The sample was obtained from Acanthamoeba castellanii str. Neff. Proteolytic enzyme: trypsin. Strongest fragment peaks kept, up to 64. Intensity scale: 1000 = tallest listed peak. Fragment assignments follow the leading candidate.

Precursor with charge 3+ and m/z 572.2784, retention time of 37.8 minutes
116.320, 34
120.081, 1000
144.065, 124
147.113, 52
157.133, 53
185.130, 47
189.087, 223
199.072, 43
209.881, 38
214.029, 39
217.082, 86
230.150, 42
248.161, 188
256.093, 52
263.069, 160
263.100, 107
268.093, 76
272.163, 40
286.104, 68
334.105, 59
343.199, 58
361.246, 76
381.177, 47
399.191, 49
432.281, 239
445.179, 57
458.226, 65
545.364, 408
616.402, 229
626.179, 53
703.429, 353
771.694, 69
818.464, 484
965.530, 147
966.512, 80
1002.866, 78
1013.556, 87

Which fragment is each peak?
imm. F = 120.081, y1 = 147.113, internal AL-CO = 157.133, internal AL = 185.130, a2 = 189.087, b2-H2O = 199.072, b2 = 217.082, y2-H2O = 230.150, y2 = 248.161, internal M[Oxidation]D = 263.069, internal FD = 263.100, b3-H2O = 286.104, internal M[Oxidation]DA = 334.105, internal SALA = 343.199, y3 = 361.246, b4-H2O = 399.191, y4 = 432.281, y5 = 545.364, y6 = 616.402, y7 = 703.429, y8 = 818.464, y9 = 965.530

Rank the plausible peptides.
DTSLM[Oxidation]DAFDSALAITK - 99%

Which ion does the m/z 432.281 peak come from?
At m/z 432.281 the ion is y4, which denotes the last 4 residues (AITK), charge 1+.

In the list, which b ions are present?
b2.